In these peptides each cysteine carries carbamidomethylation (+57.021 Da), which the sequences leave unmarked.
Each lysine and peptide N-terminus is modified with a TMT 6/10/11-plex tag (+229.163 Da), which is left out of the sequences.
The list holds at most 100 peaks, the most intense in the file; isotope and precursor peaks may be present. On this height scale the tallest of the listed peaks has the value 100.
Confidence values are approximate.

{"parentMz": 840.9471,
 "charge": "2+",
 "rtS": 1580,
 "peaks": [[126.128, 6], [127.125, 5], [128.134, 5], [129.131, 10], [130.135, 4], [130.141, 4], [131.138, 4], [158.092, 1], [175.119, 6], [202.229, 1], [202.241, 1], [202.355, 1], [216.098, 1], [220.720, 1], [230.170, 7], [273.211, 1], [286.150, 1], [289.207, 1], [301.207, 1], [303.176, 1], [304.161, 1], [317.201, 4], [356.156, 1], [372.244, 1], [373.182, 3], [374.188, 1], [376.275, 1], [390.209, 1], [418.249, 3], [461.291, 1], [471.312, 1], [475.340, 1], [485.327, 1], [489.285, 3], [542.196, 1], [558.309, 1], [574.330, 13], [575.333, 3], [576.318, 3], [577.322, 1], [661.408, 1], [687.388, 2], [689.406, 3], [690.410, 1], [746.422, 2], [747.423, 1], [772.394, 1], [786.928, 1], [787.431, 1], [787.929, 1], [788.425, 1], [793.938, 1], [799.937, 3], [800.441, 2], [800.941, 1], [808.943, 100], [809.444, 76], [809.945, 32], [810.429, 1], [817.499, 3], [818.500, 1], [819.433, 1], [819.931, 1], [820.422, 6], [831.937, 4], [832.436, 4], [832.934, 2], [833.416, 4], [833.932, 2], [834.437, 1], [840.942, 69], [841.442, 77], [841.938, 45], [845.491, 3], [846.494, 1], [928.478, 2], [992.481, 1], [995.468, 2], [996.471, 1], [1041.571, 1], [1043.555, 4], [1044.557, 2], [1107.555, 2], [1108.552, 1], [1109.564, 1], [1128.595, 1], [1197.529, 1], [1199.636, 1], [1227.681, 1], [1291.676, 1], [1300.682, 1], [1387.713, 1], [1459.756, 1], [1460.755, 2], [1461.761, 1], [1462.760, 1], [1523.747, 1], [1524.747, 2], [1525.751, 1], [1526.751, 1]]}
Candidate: STASLGVM(ox)DAISQR (99%)
Mods: oxidation on M8; Molecular formula: C66[13C]4H122N19[15N]O25S; Theoretical neutral mass: 1679.8715 Da; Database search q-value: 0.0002; Protein match: Nitroreductase domain-containing protein (DQK91_16410, A0A6P1ZDI9); Protein positions: 2-15; Taxon: Oceanidesulfovibrio marinus; Measured neutral mass: 1679.880 Da; Residues whose order the peaks leave open: M8-D9, A10-I11
Fragment assignments: 126.128 reporter, 127.125 reporter, 128.134 reporter, 129.131 reporter, 130.135 reporter, 130.141 reporter, 131.138 reporter, 158.092 y1-17, 175.119 y1, 230.170 intact tag, 286.150 y2-17, 289.207 a1, 303.176 y2, 317.201 b1, 373.182 y3-17, 374.188 y3-17 iso1, 390.209 y3, 418.249 b2, 461.291 a3, 489.285 b3, 558.309 b4-18, 574.330 y5, 575.333 y5 iso1, 576.318 b4, 577.322 b4 iso1, 661.408 a5, 689.406 b5, 690.410 b5 iso1, 746.422 b6, 747.423 b6 iso1, 772.394 y7-64, 808.943 prec-64^2, 809.444 prec-64^2 iso1, 809.945 prec-64^2 iso2, 817.499 a7, 818.500 a7 iso1, 831.937 prec-18^2, 832.436 prec-18^2 iso1, 832.934 prec-18^2 iso2, 840.942 prec^2, 841.442 prec^2 iso1, 841.938 prec^2 iso2, 845.491 b7, 846.494 b7 iso1, 928.478 y9-64, 992.481 y9, 1041.571 y10-64, 1043.555 b9-64, 1044.557 b9-64 iso1, 1107.555 b9, 1108.552 b9 iso1, 1109.564 b9 iso2, 1128.595 y11-64, 1199.636 y12-64, 1227.681 b11-64, 1291.676 b11, 1300.682 y13-64

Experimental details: Organism of origin: Oceanidesulfovibrio marinus. The sample: run type: fraction series; strain: CS1; material: cells. The protease used was trypsin. MS2 spectra: HCD, acquired on Q Exactive Plus.